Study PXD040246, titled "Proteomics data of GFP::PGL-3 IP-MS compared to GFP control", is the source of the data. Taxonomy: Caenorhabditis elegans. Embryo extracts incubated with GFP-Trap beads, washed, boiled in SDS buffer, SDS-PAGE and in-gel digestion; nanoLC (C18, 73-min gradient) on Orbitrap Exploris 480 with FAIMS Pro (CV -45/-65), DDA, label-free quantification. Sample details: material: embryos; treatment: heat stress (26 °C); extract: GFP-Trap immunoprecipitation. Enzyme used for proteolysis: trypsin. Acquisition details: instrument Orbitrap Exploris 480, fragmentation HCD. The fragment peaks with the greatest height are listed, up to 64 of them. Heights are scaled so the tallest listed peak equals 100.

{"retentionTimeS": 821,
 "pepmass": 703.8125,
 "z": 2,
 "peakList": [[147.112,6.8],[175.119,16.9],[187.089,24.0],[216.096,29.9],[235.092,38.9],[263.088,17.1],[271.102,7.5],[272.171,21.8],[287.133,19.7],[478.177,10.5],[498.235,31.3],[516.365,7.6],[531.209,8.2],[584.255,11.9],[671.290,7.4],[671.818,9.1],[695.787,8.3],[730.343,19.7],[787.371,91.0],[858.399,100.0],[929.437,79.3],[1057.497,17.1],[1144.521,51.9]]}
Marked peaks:
| m/z | ion |
|---|---|
| 175.12 | y1 |
| 216.10 | int. SQ |
| 235.09 | a2 |
| 263.09 | b2 |
| 272.17 | y2 |
| 287.13 | int. SQA |
| 478.18 | b4 |
| 531.21 | b5-H2O |
| 730.34 | y7 |
| 787.37 | y8 |
| 858.40 | y9 |
| 929.44 | y10 |
| 1057.50 | y11 |
| 1144.52 | y12 |
Peptide call: MMSQAAGGSNEAPR - very high, 99%
Modified residues: none
Chemical formula: C54H91N19O21S2
Monoisotopic mass: 1405.6078 Da
Explained intensity: 82%
Source protein: Probable replication factor A 73 kDa subunit (rpa-1, Q19537)
Residues: 466-479
Species: Caenorhabditis elegans